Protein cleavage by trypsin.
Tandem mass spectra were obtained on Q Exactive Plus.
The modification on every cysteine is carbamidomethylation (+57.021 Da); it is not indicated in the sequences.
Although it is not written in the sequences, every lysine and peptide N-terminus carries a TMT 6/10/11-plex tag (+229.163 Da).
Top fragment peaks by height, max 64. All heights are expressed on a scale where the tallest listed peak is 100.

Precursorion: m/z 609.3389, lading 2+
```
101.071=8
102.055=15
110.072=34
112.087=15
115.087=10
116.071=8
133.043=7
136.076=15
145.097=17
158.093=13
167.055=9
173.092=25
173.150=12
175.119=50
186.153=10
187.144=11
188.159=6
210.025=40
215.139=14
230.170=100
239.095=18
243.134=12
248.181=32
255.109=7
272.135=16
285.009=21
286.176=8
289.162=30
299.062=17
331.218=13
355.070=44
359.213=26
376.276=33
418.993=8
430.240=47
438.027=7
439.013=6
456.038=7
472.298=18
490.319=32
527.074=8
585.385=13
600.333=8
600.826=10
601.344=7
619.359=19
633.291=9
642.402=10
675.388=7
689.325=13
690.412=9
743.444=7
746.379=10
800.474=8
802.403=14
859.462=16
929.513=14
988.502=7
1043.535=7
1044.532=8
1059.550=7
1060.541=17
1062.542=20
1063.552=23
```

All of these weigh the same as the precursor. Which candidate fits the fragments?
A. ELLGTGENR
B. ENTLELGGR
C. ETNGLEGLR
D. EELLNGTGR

Selected: A, ELLGTGENR. The b and y ions that match come to 12 for A, 6 for B, 4 for C and 5 for D.

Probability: 0.99
Ion assignments: 102.06 imm. E; 112.09 imm. R-17; 158.09 y1-17; 175.12 y1; 230.17 intact tag; 272.14 y2-17; 289.16 y2; 331.22 a1; 359.21 b1; 472.30 b2; 585.39 b3; 600.33 prec-18(2+); 600.83 prec-17(2+); 633.29 y6; 642.40 b4; 743.44 b5; 746.38 y7; 800.47 b6; 859.46 y8; 929.51 b7